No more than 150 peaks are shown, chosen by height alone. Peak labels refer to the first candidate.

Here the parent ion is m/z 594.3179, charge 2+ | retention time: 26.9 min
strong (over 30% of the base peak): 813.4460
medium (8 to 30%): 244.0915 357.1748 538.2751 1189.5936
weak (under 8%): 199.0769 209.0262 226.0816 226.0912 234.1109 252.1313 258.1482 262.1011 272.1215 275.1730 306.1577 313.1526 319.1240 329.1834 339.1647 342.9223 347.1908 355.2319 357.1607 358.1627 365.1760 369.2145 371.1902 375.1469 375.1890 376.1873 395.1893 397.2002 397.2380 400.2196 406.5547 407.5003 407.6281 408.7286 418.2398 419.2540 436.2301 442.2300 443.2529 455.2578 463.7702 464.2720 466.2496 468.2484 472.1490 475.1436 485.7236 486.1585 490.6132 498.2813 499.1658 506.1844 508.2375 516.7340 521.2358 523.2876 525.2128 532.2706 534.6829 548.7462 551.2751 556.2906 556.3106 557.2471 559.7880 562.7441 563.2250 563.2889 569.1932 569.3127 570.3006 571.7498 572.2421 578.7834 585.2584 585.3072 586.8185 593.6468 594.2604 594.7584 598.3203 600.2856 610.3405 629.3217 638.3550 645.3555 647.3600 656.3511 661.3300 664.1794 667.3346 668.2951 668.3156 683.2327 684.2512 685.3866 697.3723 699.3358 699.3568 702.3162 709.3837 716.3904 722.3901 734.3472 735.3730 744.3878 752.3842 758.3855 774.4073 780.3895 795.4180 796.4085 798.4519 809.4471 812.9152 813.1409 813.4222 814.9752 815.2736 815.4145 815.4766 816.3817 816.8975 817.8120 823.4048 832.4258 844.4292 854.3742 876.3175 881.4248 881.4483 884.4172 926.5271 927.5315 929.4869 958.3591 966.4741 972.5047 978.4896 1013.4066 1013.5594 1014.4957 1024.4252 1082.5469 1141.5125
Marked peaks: y2 +QK at 275.1730, y5 +DAA at 532.2706, y6 +L at 645.3555, y7 +A at 716.3904, y8 +P at 813.4460, y9 +L at 926.5271, y9(2+) at 463.7702, y10 +S at 1013.5594, b3 +SSS at 262.1011, b4 +L at 375.1890, y3-NH3 at 329.1834, y4-NH3 at 400.2196, y9-NH3(2+) at 455.2578, y10-H2O(2+) at 498.2813, b3-H2O at 244.0915, b4-H2O at 357.1748, b7-H2O at 638.3550, a3 at 234.1109, a4 at 347.1908, precursor-H2O(2+) at 585.3072, int SLPA at 369.2145, int ALDA at 371.1902, y9 M+1 at 927.5315
Sequence: SSSLPALDAAQK
Confidence in the match: 99%
Elemental formula: C50H86N14O19 | Precursor mass error: +1.6 ppm | Intensity explained: 53% | Source protein: FMN reductase (CCNA_02358, A0A0H3CAG3) | Location: 69-80 | Protein's organism: Caulobacter vibrioides | Order not fixed by the main ion series: D8-A10, Q11-K12

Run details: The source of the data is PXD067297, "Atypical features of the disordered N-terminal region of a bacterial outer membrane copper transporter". Derived from Caulobacter vibrioides NA1000. The sample: strain: NA1000; medium: PYE. The enzyme used for digestion was trypsin. Instrument = timsTOF Pro.